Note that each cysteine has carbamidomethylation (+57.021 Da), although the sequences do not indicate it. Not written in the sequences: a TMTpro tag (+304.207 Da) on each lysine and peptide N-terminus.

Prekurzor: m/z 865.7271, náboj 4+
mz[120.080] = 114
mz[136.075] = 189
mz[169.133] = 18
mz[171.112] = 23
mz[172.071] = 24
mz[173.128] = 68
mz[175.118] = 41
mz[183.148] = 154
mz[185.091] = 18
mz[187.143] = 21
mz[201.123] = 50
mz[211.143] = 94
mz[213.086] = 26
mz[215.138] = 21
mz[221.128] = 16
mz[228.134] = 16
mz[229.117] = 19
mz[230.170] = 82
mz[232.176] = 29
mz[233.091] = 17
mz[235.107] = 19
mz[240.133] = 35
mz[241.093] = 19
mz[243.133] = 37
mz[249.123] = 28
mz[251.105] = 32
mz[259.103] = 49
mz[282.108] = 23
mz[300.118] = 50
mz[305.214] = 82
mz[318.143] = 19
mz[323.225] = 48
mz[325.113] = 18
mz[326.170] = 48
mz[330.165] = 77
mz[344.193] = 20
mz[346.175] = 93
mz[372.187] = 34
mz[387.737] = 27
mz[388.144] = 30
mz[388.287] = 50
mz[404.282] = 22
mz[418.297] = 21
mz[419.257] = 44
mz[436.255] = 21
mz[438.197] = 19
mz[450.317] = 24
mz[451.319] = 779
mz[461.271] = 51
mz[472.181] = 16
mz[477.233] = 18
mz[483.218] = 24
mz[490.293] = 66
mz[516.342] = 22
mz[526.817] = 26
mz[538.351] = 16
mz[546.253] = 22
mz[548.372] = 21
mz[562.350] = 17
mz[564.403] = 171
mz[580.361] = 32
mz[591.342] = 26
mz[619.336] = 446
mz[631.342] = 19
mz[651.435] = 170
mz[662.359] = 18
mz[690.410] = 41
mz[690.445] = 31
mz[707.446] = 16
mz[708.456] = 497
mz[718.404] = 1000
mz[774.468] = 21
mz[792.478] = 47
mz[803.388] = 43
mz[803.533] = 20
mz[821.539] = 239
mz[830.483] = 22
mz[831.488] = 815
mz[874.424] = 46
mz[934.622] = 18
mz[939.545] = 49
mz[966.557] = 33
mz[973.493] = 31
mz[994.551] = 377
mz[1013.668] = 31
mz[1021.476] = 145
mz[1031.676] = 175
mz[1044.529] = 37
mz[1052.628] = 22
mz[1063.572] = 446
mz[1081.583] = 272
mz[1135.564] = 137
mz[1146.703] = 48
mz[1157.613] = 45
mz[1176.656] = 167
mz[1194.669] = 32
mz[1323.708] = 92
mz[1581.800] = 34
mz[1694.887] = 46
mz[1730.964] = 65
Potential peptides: {"NAEVLYSIESGNIGNSFTIDPILGSIK": "very high"}
PTMs: only the fixed ones
Calculated mass: 3458.8794 Da
Precursor mass error: -0.0 ppm
Share of listed intensity explained: 81%
Protein: FAT atypical cadherin 1 (Fat1, A0A1L1SQU7)
Position in protein: 1619-1645
Protein's organism: Mus musculus
Stretches of unproven order: S10-N12, G14-I19
Peak assignments: 718.404 b4 | 831.488 b5 | 451.319 y1 | 708.456 y4 | 619.336 b3 | 1063.572 b7-H2O | 994.551 b6 | 1081.583 b7 | 821.539 y5 | 136.075 Imm-Y | 1031.676 y7 | 564.403 y2 | 651.435 y3 | 1176.656 b8-H2O | 183.148 int. PI-CO | 120.080 Imm-F | 211.143 int. PI | 1323.708 b9 | 305.214 intact tag | 330.165 int. SIE | 173.128 int. SI-CO | 490.293 b2 | 201.123 int. SI | 259.103 int. SGN | 326.170 int. IDP | 1146.703 y8 | 1694.887 b13 | 419.257 b1 | 690.410 a4 | 243.133 int. IE | 372.187 int. SGNI | 1581.800 b12 | 966.557 a6 | 1194.669 b8 | 1013.668 y7-H2O | 690.445 y4-H2O | 388.144 int. ESGN | 249.123 int. FT | 591.342 a3 | 213.086 int. DP | 172.071 int. GN | 171.112 int. IG | 516.342 y7++ | 215.138 int. TI | 187.143 int. TI-CO | 803.533 y5-H2O | 241.093 int. SGN-H2O | 235.107 int. SF | 229.117 int. EV | 185.091 int. DP-CO | 477.233 int. FTID | 934.622 y6 | 221.128 int. FT-CO | 228.134 int. NI

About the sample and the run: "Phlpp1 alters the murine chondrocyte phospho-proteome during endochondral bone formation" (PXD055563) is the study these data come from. The sample was sourced from Mus musculus. Digestion of the proteins employed trypsin. Spectrometer: Orbitrap Fusion Lumos.